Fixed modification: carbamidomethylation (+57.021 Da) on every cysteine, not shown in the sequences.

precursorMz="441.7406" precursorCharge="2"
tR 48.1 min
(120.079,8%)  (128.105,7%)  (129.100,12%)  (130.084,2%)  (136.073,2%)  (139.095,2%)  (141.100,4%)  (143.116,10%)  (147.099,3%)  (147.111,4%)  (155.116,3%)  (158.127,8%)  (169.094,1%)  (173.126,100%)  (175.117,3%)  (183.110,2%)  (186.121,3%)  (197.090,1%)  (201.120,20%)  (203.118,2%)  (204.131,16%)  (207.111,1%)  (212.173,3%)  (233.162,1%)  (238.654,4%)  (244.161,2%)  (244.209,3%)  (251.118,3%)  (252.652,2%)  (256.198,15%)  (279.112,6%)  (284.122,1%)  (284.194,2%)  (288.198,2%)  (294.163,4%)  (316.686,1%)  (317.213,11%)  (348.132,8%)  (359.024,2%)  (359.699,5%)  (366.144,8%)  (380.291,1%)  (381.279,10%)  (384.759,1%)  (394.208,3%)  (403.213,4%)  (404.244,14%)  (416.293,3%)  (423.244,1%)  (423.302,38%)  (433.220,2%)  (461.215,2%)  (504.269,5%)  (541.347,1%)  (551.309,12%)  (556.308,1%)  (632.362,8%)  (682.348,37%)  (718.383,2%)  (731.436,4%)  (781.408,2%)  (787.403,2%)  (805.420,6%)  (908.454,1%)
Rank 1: TVMFSLGK
Estimated probability: 99%
Modifications: none
Molecular formula: C40H67N9O11S
Theoretical neutral mass: 881.4681 Da
Precursor error: -1.6 ppm
Bond coverage: 7 of 7
Measured neutral mass: 881.467 Da
Residues whose order the peaks leave open: none
Matched peaks:
* 173.126 = a2
* 682.348 = y6
* 201.120 = b2
* 204.131 = y2
* 404.244 = y4
* 129.100 = y1-H2O
* 551.309 = y5
* 317.213 = y3
* 120.079 = F immonium
* 348.132 = internal MFS-H2O
* 366.144 = internal MFS
* 279.112 = internal MF
* 147.111 = y1
* 186.121 = y2-H2O
* 251.118 = internal MF-CO
* 461.215 = b4-H2O
* 781.408 = y7
* 433.220 = parent-NH3 2+
* 130.084 = y1-NH3
* 183.110 = b2-H2O

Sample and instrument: Taxonomy: Arabidopsis thaliana. Proteins were digested with trypsin. Mass spectrometer Orbitrap Exploris 480, fragmentation HCD.